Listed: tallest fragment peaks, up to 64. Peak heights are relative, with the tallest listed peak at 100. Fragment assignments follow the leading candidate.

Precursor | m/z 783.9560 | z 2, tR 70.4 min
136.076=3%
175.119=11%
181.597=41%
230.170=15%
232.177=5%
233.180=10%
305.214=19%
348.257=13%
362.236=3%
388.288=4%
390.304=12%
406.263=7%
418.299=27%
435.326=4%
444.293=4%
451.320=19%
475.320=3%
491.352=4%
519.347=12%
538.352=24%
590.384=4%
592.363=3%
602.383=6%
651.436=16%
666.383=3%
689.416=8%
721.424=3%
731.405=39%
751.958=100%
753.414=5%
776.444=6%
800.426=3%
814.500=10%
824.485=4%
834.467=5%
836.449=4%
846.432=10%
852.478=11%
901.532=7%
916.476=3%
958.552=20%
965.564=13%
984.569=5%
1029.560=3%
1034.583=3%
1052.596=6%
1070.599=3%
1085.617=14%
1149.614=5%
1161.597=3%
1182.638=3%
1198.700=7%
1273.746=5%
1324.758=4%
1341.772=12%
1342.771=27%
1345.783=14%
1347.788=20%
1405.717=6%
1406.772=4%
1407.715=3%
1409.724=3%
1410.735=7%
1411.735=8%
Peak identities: {"imm Y": 136.076, "intact tag": 305.214, "a1": 390.304, "b1": 418.299, "y1": 451.320, "a2": 491.352, "b2": 519.347, "y2": 538.352, "b3-64": 602.383, "y3": 651.436, "b3": 666.383, "b4-64": 689.416, "precursor-64(2+)": 751.958, "b4": 753.414, "y4": 814.500, "b5-64": 852.478, "y5": 901.532, "b5": 916.476, "b6-64": 965.564, "y6-64": 984.569, "b6": 1029.560, "b7-64": 1052.596, "y7-64": 1085.617, "y7": 1149.614}
Candidates, best first: {"[TMTpro]-LTM[Oxidation]SYLSK[TMTpro]": "99%"}
Monoisotopic mass: 1565.8984 Da; Error: -0.6 ppm; Explained intensity: 49%; Bonds covered: 7 of 7; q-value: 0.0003; From protein: Urocanate hydratase (Uroc1, Q8VC12); Species: Mus musculus; Order taken from the database: none

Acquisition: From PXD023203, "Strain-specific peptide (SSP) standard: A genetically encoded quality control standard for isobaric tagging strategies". Taxon: Mus musculus. Experimental condition: material: liver; mixed channels: liver from 8 mouse strains (129S1/SvImJ, A/J, C57BL/6J, CAST/EiJ, NOD/ShiLtJ, NZO/HlLtJ, PWK/PhJ, WSB/EiJ). The proteins had been digested by trypsin. MS/MS on Orbitrap Eclipse, fragmentation by HCD.